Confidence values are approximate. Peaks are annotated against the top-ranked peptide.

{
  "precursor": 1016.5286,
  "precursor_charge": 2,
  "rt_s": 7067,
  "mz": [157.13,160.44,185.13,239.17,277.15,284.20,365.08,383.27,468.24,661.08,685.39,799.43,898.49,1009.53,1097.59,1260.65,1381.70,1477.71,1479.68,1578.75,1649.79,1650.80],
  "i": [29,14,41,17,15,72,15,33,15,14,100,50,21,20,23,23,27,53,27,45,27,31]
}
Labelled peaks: 685.39 is y6, 799.43 is y7, 898.49 is y8, 1097.59 is y10, 1260.65 is y11, 1477.71 is y13, 1578.75 is y14, 1649.79 is y15, 185.13 is b2, 284.20 is b3, 383.27 is b4, 1009.53 is y9-NH3, 157.13 is a2, 468.24 is int(PQEL), 1650.80 is y15 13C
Rank 1: AIVVATGC[Carbamidomethyl]YAQVNPQELAK
Confidence in the match: high, 99%
Chemical formula: C89H146N24O28S
Calculated monoisotopic mass: 2031.0459 Da
Precursor mass error: -1.6 ppm
Share of listed intensity explained: 82%
Order not fixed by the main ion series: A1-I2, G7-C8, A10-Q11, P14-K19

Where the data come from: organism=Aquifex aeolicus. The sample: strain: VF5; material: cells; medium: SME mineral medium with thiosulfate under H2/CO2; time: late exponential phase; extract: total protein extract (5% SDS), S-Trap digestion. Proteins were cut into peptides with trypsin. Data were collected with HCD fragmentation on Q Exactive.